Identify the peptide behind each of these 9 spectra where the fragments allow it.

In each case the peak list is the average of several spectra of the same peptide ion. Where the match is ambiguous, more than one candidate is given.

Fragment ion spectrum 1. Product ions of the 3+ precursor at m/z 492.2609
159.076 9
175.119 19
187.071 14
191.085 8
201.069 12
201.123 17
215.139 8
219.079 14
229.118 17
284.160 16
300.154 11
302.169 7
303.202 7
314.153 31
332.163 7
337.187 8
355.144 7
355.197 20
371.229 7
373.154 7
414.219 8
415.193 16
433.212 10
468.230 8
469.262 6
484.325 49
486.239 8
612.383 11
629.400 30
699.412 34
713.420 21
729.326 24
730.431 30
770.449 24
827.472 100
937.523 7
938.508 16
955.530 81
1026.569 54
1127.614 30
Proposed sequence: M(ox)SLTAQGASQPLVR (confidence 0.99)
Mods: oxidation on M1; Chemical formula: C61H107N19O21S; Share of listed intensity explained: 60%; Bond coverage: 9 of 13; Taxon: Escherichia coli; Residues whose order the peaks leave open: M1-L3, P11-V13
Interpreted peaks:
159.076: int(AS)
175.119: y1
201.123: int(SL)
215.139: int(LT)
284.160: b3-CH4SO
302.169: int(SLT)
469.262: y9-H2O 2+
484.325: y4
612.383: y5
699.412: y6
770.449: y7
827.472: y8
937.523: y9-H2O
938.508: y9-NH3
955.530: y9
1026.569: y10
1127.614: y11

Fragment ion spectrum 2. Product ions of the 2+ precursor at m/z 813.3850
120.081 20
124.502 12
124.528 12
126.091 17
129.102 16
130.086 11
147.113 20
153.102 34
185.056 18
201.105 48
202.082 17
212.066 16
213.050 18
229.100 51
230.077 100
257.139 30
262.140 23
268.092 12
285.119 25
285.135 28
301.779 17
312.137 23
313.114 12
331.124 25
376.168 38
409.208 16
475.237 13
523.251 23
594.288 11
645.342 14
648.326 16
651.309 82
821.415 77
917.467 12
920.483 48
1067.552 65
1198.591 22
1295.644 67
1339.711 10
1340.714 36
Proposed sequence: DNTPMFVK(ac)GANFDK (confidence 0.99)
Mods: acetylation on K8; Chemical formula: C72H108N18O23S; Share of listed intensity explained: 77%; Bond coverage: 12 of 13; Taxon: Escherichia coli; Residues whose order the peaks leave open: D1-N2
Interpreted peaks:
120.081: F immonium
126.091: K(ac)-NH3 immonium
129.102: y1-H2O
130.086: y1-NH3
147.113: y1
201.105: int(PM-CO)
202.082: a2
212.066: b2-H2O
213.050: b2-NH3
229.100: int(PM)
230.077: b2
262.140: y2
313.114: b3-H2O
331.124: b3
376.168: int(PMF)
409.208: y3
475.237: int(PMFV)
523.251: y4
594.288: y5
645.342: int(PMFVK(ac))
648.326: y11 2+
651.309: y6
821.415: y7
920.483: y8
1067.552: y9
1198.591: y10
1295.644: y11

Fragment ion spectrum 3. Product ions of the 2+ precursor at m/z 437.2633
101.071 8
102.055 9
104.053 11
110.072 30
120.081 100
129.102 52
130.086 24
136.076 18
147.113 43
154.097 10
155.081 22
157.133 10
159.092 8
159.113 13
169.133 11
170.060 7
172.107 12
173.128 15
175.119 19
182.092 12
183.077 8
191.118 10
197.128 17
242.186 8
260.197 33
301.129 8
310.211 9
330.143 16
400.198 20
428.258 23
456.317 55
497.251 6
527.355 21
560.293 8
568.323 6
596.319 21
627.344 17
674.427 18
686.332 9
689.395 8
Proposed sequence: QAFAPVLK (confidence 0.99)
Mods: none; Chemical formula: C42H68N10O10; Share of listed intensity explained: 69%; Bond coverage: 5 of 7; Taxon: Escherichia coli; Residues whose order the peaks leave open: Q1-A2, P5-V6
Interpreted peaks:
101.071: a1
120.081: F immonium
129.102: y1-H2O
130.086: y1-NH3
147.113: y1
169.133: int(PV-CO)
172.107: a2
182.092: b2-H2O
183.077: b2-NH3
197.128: int(PV)
242.186: y2-H2O
260.197: y2
310.211: int(PVL)
330.143: b3-NH3
400.198: b4-H2O
428.258: precursor-H2O 2+
456.317: y4
497.251: b5-H2O
527.355: y5
596.319: b6-H2O
674.427: y6

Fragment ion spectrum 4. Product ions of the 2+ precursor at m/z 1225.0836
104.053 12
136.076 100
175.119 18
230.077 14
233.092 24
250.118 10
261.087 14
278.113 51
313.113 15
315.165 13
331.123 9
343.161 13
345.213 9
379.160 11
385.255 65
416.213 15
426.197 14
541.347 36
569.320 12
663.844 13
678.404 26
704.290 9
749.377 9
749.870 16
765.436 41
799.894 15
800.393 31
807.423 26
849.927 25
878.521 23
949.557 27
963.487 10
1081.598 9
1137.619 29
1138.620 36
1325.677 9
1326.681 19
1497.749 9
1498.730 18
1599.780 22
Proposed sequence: YNTNGGIVTGDGM(ox)GM(ox)ALSHGVPLR (confidence 0.90)
Mods: oxidation on M13 and oxidation on M15; Chemical formula: C102H165N31O35S2; Share of listed intensity explained: 52%; Bond coverage: 9 of 23; Taxon: Escherichia coli; Residues whose order the peaks leave open: Y1-N2, N4-M15, G20-V21, P22-L23
Interpreted peaks:
104.053: M immonium
136.076: Y immonium
175.119: y1
230.077: int(GDG)
250.118: a2
261.087: b2-NH3
278.113: b2
331.123: int(TGDG)
379.160: b3
385.255: y3
541.347: y5
678.404: y6
765.436: y7
878.521: y8
949.557: y9

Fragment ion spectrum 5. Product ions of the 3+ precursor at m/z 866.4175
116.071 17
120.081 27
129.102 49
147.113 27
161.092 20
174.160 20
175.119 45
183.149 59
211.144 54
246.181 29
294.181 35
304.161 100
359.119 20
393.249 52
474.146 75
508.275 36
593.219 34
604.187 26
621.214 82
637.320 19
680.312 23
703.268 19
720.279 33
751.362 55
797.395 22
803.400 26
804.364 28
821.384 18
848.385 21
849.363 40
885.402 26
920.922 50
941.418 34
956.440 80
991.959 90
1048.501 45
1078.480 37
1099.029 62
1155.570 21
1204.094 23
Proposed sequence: STPLTLAAAENSAF(diox)IHHTHFDER (confidence 0.60)
Interpreted peaks:
120.081: F immonium
161.092: a2
175.119: y1
304.161: y2
804.364: y6
941.418: y7
1078.480: y8

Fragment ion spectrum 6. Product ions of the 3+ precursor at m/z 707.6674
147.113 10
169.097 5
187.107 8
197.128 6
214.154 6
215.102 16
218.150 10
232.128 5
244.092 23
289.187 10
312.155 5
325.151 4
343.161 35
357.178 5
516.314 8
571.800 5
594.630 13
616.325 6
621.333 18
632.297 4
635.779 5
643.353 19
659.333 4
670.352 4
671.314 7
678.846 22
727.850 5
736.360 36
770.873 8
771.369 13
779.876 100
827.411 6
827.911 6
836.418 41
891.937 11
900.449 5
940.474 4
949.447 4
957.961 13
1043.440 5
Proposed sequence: VDQLSND(co2)VNAM(ox)RSDVQAAK (confidence 0.90)
Mods: carboxylation on D7 and oxidation on M11; Chemical formula: C84H141N27O35S; Share of listed intensity explained: 20%; Bond coverage: 6 of 18; Taxon: Escherichia coli; Residues whose order the peaks leave open: V1-D2, L4-D14, V15-Q16
Interpreted peaks:
147.113: y1
187.107: a2
215.102: b2
218.150: y2
289.187: y3
325.151: b3-H2O
343.161: b3
516.314: y5

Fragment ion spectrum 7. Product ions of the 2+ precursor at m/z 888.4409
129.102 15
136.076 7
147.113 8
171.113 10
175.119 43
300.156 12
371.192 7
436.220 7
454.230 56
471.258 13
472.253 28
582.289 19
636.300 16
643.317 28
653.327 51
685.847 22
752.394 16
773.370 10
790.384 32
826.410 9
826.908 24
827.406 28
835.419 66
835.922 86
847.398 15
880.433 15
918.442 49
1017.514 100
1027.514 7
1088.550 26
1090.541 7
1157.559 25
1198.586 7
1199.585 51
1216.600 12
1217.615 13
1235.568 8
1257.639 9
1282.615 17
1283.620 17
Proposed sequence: LGEAM(ox)QA(me3)VQFGNPAER (confidence 0.99)
Mods: oxidation on M5 and trimethylation on A7; Chemical formula: C76H122N22O25S; Share of listed intensity explained: 39%; Bond coverage: 9 of 15; Taxon: Escherichia coli; Residues whose order the peaks leave open: L1-G2, M5-A7, G11-N12, P13-E15
Interpreted peaks:
171.113: b2
175.119: y1
300.156: b3
371.192: b4
454.230: b5-CH4SO
472.253: y4
582.289: b6-CH4SO
643.317: y6
790.384: y7
918.442: y8
1017.514: y9

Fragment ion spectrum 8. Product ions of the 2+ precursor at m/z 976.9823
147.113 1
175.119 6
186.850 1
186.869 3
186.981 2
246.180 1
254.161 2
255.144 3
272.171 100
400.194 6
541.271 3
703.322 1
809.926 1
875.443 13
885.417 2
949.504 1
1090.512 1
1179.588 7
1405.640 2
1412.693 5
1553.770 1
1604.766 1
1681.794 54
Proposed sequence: (cam)-RADQIQWSAGIEPGDPR (confidence 0.55) or RAD(cam)QIQWSAGIEPGDPR (confidence 0.35)
Localization is not certain.
Taxon: Escherichia coli
Interpreted peaks for the first candidate:
175.119: y1
254.161: y2-H2O
255.144: y2-NH3
272.171: y2
400.194: b3
541.271: y5
1412.693: b12
1553.770: y14
1681.794: b15

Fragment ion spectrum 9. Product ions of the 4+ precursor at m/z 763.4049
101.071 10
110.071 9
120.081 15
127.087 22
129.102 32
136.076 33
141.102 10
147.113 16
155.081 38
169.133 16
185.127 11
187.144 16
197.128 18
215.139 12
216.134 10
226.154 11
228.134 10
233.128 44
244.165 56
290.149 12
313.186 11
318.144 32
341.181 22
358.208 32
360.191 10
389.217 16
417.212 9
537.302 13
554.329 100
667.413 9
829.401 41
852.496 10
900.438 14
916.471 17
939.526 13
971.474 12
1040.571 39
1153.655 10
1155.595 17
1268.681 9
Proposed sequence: NAPAAIGPYVQGVDLGNM(ox)IITSGQIPVNPK (confidence 0.90)
Mods: oxidation on M18; Chemical formula: C135H220N36O42S; Share of listed intensity explained: 73%; Bond coverage: 9 of 29; Taxon: Escherichia coli; Residues whose order the peaks leave open: N1-I19, G23-Q24, P26-V27
Interpreted peaks:
101.071: Q immonium
127.087: int(GP-CO)
129.102: y1-H2O
136.076: Y immonium
147.113: y1
155.081: int(GP)
169.133: int(PV-CO)
185.127: int(AI)
187.144: int(IT-CO)
197.128: int(PV)
215.139: int(IT)
226.154: y2-H2O
228.134: int(VQ)
244.165: y2
313.186: int(AAIG)
318.144: int(GPY)
341.181: y3-NH3
358.208: y3
360.191: int(PYV)
417.212: int(GPYV)
537.302: y5-NH3
554.329: y5
667.413: y6
852.496: y8
939.526: y9
1040.571: y10
1153.655: y11

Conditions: The sample was sourced from Escherichia coli. The fragmentation method was HCD.